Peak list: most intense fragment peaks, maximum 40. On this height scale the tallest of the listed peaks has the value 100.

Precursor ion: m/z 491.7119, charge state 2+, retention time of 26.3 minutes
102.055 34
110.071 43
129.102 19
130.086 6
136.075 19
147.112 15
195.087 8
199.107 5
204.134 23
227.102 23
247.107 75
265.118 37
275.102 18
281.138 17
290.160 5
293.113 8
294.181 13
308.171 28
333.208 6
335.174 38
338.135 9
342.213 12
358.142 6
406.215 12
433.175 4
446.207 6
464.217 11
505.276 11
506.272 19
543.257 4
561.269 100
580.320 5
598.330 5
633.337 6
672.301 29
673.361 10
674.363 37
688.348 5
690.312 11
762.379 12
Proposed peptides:
1. EYEPEMGK, 99%
Modifications: none
Chemical formula: C42H63N9O16S
Theoretical neutral mass: 981.4113 Da
Observed mass: 981.409 Da
Assignments: y5 at 561.269; y3 at 335.174; a2 at 265.118; a1 at 102.055; y6-H2O at 672.301; y2 at 204.134; int(EP) at 227.102; y1-H2O at 129.102; imm(Y) at 136.075; b2-H2O at 275.102; y5^2+ at 281.138; y1 at 147.112; y4 at 464.217; y6 at 690.312; b2 at 293.113; y4-H2O at 446.207; y1-NH3 at 130.086; int(PEM) at 358.142; int(EP-CO) at 199.107; y5-H2O at 543.257

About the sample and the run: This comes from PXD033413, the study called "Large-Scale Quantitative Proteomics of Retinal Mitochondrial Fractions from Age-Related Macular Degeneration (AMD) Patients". The sample analysed here came from Homo sapiens. Experimental condition: material: retinal pigment epithelium, organelle-enriched fraction; clinical group: early AMD (Minnesota Grading System stage 2). Proteolysis: trypsin. Which instrument? Orbitrap Fusion Lumos.